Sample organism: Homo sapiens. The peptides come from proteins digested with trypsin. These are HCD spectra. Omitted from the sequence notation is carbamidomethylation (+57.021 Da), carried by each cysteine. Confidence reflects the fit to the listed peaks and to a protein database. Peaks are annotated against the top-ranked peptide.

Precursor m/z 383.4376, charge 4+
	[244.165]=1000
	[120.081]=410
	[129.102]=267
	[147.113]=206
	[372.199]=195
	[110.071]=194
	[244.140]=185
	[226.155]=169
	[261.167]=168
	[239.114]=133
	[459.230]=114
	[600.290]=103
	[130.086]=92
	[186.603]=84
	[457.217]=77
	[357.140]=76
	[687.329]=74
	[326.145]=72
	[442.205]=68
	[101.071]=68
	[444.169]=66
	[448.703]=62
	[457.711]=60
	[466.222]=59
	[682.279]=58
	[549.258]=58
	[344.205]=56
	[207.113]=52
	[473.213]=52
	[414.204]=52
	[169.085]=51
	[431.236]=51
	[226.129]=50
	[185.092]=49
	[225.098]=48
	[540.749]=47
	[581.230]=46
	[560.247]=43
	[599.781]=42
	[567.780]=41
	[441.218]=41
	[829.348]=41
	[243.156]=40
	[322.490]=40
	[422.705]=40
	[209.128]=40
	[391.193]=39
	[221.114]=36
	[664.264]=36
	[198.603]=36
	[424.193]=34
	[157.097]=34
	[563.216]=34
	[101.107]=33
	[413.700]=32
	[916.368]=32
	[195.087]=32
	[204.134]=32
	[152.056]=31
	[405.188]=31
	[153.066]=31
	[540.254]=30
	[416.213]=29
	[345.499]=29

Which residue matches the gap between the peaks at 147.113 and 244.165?
The distance between the peaks is 97.052, which fits the residue mass of proline (P), 97.053.

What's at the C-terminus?
Lysine [K].

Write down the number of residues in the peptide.
14 residues in total.

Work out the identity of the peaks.
147.113: y1 +K | 244.165: y2 +P | 416.213: y4 +GD | 687.329: y7 +SPS | 244.140: b2 +RS | 372.199: b3 +Q | 186.603: b3 2+ | 459.230: b4 +S | 422.705: b7 2+ +FTH | 466.222: b8 2+ +S | 129.102: y1-H2O | 130.086: y1-NH3 | 226.155: y2-H2O | 226.129: b2-H2O | 441.218: b4-H2O | 442.205: b4-NH3 | 221.114: b4-H2O 2+ | 413.700: b7-H2O 2+ | 457.217: b8-H2O 2+ | 457.711: b8-NH3 2+ | 549.258: b10-H2O 2+ | 344.205: a3 | 431.236: a4 | 157.097: int(SP-CO) | 185.092: int(SP) | 225.098: int(HS) | 239.114: int(TH) | 326.145: int(THS) | 357.140: int(PSGD) | 473.213: int(SFTH) | 101.071: immonium Q | 101.107: immonium K | 110.071: immonium H | 120.081: immonium F

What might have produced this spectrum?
{"RSQSFTHSPSGDPK": "confident"}

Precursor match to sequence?
Referenced to the computed m/z of 383.4378, the error is -0.6 ppm.